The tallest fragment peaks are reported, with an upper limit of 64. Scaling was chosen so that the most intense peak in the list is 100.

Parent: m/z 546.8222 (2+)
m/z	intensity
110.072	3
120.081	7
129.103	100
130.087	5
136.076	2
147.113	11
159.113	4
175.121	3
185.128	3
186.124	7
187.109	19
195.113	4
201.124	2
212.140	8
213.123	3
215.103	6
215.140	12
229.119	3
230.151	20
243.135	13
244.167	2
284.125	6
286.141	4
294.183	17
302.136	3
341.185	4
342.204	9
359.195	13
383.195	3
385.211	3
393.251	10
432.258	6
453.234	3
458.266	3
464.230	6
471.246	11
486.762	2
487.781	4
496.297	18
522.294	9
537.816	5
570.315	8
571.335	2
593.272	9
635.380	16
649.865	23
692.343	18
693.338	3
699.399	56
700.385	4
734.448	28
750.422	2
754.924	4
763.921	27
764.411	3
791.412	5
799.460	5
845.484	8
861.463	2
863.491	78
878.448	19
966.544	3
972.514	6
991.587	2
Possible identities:
1. TKEVLEVFK (near certain)
Mods: none; Monoisotopic mass: 1091.6227 Da; Backbone bonds with an ion: 8 of 8; Taxon: Methanococcus maripaludis; Residues whose order the peaks leave open: none
Annotation:
Imm-F 120.081
y1-H2O 129.103
y1-NH3 130.087
y1 147.113
b2-H2O 212.140
b2-NH3 213.123
b2 230.151
y2 294.183
b3-H2O 341.185
internal-EVL 342.204
b3 359.195
y3 393.251
b4 458.266
internal-EVLE 471.246
y8-NH3^2 487.781
y8^2 496.297
y4 522.294
parent-H2O^2 537.816
y5 635.380
b6 700.385
y6 734.448
b7 799.460
y7-H2O 845.484
y7 863.491
y8 991.587
Looks chimeric with: DVSVVEGMTR (2+, m/z 546.78): y1 175.121, b2 215.103, b3 302.136, y4 464.230, y5 593.272, y6 692.343, y7 791.412, y8 878.448

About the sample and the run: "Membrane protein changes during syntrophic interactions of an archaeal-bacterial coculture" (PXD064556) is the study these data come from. Organisms in this study: Nitratidesulfovibrio vulgaris str. Hildenborough and Methanococcus maripaludis S2. Experimental condition: material: whole cells; medium: CCMA medium, anaerobic, 37 °C; time: stationary phase. Protein digestion was performed with trypsin. Fragmentation by HCD; spectra measured on Orbitrap Exploris 480.